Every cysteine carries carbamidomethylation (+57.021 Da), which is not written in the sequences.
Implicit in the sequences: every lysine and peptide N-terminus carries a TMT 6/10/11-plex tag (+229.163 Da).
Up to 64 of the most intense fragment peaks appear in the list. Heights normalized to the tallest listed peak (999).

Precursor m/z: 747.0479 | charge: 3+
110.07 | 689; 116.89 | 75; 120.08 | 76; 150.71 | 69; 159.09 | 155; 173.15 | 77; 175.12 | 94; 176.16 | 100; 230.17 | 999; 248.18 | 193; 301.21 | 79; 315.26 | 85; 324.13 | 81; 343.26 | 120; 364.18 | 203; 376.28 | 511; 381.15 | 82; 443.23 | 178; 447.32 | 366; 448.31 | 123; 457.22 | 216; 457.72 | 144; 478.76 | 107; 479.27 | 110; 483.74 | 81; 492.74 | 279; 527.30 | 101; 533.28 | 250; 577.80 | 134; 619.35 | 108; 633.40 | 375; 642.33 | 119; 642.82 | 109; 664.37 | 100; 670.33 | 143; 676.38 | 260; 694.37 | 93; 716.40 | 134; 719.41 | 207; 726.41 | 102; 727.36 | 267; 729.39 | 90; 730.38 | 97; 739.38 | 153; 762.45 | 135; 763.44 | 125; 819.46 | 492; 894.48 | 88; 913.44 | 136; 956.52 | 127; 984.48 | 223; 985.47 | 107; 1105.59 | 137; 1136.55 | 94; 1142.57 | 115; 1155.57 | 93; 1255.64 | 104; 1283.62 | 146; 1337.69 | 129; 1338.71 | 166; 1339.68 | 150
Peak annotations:
whole tag: 230.17
immonium H: 110.07
y1+: 376.28
y5+: 819.46
y3+: 633.40
y2+: 447.32
b7++: 492.74
b5+: 727.36
b3+: 533.28
b7+: 984.48
b6++: 457.22
b5++: 364.18
immonium W: 159.09
b10+: 1283.62
b4+: 670.33
b6+: 913.44
y4+: 762.45
b9++: 577.80
y6+: 956.52
y8+: 1142.57
y6++ iso1: 479.27
y6++: 478.76
y9+: 1255.64
b9-H2O+: 1136.55
int GEHG: 381.15
int GEH: 324.13
b7-H2O++: 483.74
Shortlist:
1. TSDHGWALGEHGEWAK (0.99)
Chemical formula: C95[13C]8H149N25[15N]2O29
Calculated mass: 2238.1224 Da
Mass error: -0.2 ppm
Matched intensity: 62%
Organism: Homo sapiens
Neutral mass: 2238.122 Da
Specificity: one end was not made by the enzyme
Residues whose order the peaks leave open: T1-D3

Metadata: The sample was obtained from Homo sapiens. The sample: material: vitreous humor. Cleaved with trypsin. For these measurements the instrument was Orbitrap Exploris 480 and fragmentation was done by HCD.